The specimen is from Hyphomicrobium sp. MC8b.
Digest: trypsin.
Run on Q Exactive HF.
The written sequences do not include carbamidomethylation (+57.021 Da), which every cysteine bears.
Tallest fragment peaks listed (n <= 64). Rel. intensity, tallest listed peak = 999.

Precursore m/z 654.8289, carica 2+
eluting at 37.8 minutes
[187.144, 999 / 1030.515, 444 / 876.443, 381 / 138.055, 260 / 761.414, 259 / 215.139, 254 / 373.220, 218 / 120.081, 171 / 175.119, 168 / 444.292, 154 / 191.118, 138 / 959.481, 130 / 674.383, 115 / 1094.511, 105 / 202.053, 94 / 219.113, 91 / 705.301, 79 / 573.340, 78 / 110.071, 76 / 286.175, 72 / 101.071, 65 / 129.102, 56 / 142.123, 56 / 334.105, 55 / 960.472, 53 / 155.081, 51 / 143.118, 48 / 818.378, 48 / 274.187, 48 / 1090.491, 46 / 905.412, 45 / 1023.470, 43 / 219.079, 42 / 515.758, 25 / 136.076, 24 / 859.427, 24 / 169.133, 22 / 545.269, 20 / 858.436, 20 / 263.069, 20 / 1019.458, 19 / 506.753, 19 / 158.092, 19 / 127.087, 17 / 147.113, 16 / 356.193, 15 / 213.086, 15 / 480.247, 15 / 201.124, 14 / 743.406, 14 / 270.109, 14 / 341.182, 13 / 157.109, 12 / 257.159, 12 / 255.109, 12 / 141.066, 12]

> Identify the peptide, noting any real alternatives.
TIAM[Oxidation]DSTEGLVR
Chance of being right: 99%

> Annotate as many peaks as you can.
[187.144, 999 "a2+" / 1030.515, 444 "y10-CH4SO+" / 876.443, 381 "y8+" / 138.055, 260 "unknown" / 761.414, 259 "y7+" / 215.139, 254 "b2+" / 373.220, 218 "unknown" / 120.081, 171 "unknown" / 175.119, 168 "y1+" / 444.292, 154 "y4+" / 191.118, 138 "unknown" / 959.481, 130 "y9-CH4SO+" / 674.383, 115 "y6+" / 1094.511, 105 "y10+" / 202.053, 94 "unknown" / 219.113, 91 "unknown" / 705.301, 79 "unknown" / 573.340, 78 "y5+" / 110.071, 76 "unknown" / 286.175, 72 "b3+" / 101.071, 65 "unknown" / 129.102, 56 "unknown" / 142.123, 56 "unknown" / 334.105, 55 "internal-AM[Oxidation]D" / 960.472, 53 "unknown" / 155.081, 51 "unknown" / 143.118, 48 "unknown" / 818.378, 48 "unknown" / 274.187, 48 "y2+" / 1090.491, 46 "unknown" / 905.412, 45 "unknown" / 1023.470, 43 "y9+" / 219.079, 42 "internal-AM[Oxidation]" / 515.758, 25 "unknown" / 136.076, 24 "unknown" / 859.427, 24 "unknown" / 169.133, 22 "unknown" / 545.269, 20 "unknown" / 858.436, 20 "y8-H2O+" / 263.069, 20 "internal-M[Oxidation]D" / 1019.458, 19 "unknown" / 506.753, 19 "unknown" / 158.092, 19 "y1-NH3+" / 127.087, 17 "unknown" / 147.113, 16 "unknown" / 356.193, 15 "unknown" / 213.086, 15 "unknown" / 480.247, 15 "unknown" / 201.124, 14 "unknown" / 743.406, 14 "y7-H2O+" / 270.109, 14 "unknown" / 341.182, 13 "unknown" / 157.109, 12 "y1-H2O+" / 257.159, 12 "y2-NH3+" / 255.109, 12 "unknown" / 141.066, 12 "unknown"]